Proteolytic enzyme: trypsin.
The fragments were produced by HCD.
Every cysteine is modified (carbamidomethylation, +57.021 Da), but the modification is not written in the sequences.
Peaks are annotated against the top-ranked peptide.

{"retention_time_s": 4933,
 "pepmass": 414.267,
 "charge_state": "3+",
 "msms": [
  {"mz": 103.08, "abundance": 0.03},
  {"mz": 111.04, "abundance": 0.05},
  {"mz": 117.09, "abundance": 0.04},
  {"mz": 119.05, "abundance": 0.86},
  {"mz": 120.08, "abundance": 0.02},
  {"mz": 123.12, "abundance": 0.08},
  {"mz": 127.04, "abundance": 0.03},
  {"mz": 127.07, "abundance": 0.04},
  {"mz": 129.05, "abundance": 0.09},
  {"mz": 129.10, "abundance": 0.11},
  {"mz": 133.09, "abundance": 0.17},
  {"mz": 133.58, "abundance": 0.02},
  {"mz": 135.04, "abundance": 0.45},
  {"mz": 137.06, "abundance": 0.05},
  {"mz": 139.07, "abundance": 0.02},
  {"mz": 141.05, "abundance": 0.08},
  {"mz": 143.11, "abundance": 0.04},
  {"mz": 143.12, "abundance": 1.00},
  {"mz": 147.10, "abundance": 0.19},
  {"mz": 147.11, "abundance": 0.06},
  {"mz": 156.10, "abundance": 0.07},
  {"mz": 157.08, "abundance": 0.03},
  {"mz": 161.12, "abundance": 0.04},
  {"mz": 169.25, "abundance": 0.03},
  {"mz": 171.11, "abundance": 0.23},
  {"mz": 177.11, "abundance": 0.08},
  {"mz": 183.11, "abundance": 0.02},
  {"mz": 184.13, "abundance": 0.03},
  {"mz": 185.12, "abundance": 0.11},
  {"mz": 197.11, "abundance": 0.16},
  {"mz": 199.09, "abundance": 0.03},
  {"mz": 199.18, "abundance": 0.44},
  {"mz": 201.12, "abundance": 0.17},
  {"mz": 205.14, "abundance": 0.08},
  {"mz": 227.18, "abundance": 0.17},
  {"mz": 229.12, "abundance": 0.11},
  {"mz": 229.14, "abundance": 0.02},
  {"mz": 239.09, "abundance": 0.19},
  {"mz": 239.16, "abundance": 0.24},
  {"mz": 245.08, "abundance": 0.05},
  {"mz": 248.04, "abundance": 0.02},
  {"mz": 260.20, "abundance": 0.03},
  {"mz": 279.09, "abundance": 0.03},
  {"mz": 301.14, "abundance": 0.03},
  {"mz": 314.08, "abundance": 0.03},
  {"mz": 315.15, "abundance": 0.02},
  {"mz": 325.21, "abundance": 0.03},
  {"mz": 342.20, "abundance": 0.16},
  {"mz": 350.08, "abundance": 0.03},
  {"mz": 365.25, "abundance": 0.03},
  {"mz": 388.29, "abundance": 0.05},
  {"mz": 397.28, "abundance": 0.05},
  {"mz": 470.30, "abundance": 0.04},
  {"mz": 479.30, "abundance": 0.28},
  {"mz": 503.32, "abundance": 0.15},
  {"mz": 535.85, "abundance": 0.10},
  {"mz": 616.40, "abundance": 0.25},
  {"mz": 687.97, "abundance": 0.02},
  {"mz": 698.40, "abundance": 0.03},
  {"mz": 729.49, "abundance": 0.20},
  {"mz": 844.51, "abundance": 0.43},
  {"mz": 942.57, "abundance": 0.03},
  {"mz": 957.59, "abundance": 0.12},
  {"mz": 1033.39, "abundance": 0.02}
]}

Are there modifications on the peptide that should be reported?
No.

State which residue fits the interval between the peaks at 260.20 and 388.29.
Peak-to-peak difference 128.09; matches lysine (K), residue mass 128.09.

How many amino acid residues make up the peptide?
11 amino acid residues.

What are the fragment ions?
147.11 y1
260.20 y2
388.29 y3
503.32 y4
616.40 y5
729.49 y6
365.25 y6++
844.51 y7
957.59 y8
479.30 y8++
535.85 y9++
171.11 b2
397.28 b4
129.10 y1-H2O
470.30 y8-H2O++
143.12 a2
342.20 internal ILD

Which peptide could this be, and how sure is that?
GLILDLLDKLK
Confidence in the match: confident